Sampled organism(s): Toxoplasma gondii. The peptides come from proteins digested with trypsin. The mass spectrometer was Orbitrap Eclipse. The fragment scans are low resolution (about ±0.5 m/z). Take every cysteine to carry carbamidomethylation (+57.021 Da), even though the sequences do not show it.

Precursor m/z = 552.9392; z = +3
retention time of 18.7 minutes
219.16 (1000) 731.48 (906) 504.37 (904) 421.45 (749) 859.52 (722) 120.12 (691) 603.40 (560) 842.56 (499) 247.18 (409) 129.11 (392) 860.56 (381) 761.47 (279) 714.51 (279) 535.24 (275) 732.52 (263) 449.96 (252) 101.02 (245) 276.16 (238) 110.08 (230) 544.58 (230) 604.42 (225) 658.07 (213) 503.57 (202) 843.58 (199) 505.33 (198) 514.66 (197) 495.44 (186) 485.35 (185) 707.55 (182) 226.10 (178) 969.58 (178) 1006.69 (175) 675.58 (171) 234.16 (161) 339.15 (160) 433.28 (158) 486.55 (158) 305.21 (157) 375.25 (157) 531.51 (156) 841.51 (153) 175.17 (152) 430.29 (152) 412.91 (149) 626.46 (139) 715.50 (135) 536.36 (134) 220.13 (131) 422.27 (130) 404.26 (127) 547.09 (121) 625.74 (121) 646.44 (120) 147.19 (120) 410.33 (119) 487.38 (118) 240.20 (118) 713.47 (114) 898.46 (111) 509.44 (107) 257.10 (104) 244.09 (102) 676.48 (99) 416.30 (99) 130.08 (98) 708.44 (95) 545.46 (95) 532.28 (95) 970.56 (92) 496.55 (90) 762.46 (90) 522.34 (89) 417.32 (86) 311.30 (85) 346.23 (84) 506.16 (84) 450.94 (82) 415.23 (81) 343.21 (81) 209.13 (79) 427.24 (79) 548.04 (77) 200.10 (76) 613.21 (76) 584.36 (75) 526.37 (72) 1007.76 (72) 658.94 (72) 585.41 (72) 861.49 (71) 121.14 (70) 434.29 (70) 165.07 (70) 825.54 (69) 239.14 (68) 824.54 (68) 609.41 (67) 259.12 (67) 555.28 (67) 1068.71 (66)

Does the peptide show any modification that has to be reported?
Yes, the following: oxidation on M4.

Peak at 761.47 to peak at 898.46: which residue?
The match is histidine (H): gap 136.99, residue mass 137.06.

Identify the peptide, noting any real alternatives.
DKVM(+15.99)VVAHDDNIER (99%)

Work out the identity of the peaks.
175.17 is y1; 209.13 is y3^2+; 646.44 is y5; 761.47 is y6; 898.46 is y7; 449.96 is y7^2+; 969.58 is y8; 485.35 is y8^2+; 1068.71 is y9; 584.36 is y10^2+; 658.07 is y11^2+; 707.55 is y12^2+; 244.09 is b2; 343.21 is b3; 226.10 is b2-H2O; 547.09 is p-H2O^3+; 110.08 is imm. H; 762.46 is y6 isotope; 970.56 is y8 isotope

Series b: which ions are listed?
b2 and b3.